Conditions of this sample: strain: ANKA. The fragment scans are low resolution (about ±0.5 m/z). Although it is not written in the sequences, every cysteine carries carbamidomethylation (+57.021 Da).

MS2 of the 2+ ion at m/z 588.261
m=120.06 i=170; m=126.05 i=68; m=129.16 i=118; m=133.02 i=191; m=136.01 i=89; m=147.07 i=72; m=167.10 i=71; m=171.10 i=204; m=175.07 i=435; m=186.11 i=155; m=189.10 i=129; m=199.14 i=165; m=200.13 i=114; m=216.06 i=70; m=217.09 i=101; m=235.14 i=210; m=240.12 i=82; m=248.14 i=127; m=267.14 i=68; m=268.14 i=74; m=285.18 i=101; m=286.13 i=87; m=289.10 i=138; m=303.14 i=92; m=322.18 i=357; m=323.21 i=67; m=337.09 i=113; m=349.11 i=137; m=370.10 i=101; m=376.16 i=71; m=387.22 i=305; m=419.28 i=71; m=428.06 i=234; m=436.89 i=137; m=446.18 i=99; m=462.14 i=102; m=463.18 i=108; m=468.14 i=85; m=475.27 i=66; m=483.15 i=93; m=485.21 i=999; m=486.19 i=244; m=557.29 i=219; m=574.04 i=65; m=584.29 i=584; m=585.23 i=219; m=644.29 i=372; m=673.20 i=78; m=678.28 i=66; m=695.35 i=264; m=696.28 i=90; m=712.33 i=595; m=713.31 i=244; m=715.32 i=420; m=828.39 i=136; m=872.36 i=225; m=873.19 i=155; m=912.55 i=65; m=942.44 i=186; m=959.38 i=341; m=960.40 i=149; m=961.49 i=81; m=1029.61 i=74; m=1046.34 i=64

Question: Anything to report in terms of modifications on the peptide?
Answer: No, none to report.

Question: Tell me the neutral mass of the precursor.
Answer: 1174.507 Da, i.e. (m/z − 1.00728) × 2.

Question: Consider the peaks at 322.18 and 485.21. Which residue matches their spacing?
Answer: The step is 163.03; tyrosine (Y) has residue mass 163.06 and matches it.

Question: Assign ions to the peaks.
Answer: [(175.07, "y1"), (322.18, "y2"), (485.21, "y3"), (584.29, "y4"), (712.33, "y5"), (872.36, "y6"), (436.89, "y6 2+"), (959.38, "y7"), (1046.34, "y8"), (217.09, "b2"), (468.14, "y3-NH3"), (695.35, "y5-NH3"), (446.18, "b4-H2O"), (574.04, "b5-H2O"), (673.20, "b6-H2O"), (189.10, "a2"), (120.06, "Imm-F"), (136.01, "Imm-Y"), (486.19, "y3 13C"), (585.23, "y4 13C"), (696.28, "y5-NH3 13C"), (713.31, "y5 13C"), (873.19, "y6 13C"), (960.40, "y7 13C")]

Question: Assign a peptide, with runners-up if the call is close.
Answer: ESSCQVYFR
Probability: 99%

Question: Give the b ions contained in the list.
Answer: b2.

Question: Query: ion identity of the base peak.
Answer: m/z 485.21 corresponds to y3, i.e. the last 3 residues (YFR), charge 1+.